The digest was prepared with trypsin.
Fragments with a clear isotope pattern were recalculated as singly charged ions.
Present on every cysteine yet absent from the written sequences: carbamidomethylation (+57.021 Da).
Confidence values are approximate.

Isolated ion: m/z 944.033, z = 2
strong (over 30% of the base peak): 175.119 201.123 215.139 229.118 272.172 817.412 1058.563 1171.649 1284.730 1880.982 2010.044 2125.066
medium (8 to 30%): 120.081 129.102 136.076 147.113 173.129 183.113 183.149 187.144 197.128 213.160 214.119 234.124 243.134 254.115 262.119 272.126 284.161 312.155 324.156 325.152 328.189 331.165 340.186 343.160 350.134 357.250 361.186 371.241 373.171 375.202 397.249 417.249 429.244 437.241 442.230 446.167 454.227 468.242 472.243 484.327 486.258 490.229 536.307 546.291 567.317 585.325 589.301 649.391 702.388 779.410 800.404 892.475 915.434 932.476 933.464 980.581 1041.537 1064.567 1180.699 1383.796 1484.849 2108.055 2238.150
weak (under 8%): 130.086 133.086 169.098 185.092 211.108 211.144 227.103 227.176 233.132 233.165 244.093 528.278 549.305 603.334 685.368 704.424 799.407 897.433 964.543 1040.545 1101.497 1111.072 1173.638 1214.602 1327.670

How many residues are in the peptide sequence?
17 residues.

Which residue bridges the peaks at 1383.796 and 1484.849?
The distance between the peaks is 101.053, which fits the residue mass of threonine (T), 101.048.

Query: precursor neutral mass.
1886.051 Da. Working: subtract the proton mass 1.00728 from the m/z, then multiply by 2.

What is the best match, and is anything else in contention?
ITSTTVLINPFTDIVPR
P(correct): 99%

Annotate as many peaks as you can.
175.119 (y1), 272.172 (y2), 371.241 (y3), 484.327 (y4), 1058.563 (y9), 1171.649 (y10), 1284.730 (y11), 1383.796 (y12), 1484.849 (y13), 215.139 (b2), 603.334 (b6), 1040.545 (y9-H2O), 1041.537 (y9-NH3), 197.128 (b2-H2O), 284.161 (b3-H2O), 486.258 (b5-H2O), 585.325 (b6-H2O), 187.144 (a2), 328.189 (int DIV), 120.081 (immonium F)

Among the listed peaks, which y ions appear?
y1, y2, y3, y4, y9, y10, y11, y12 and y13.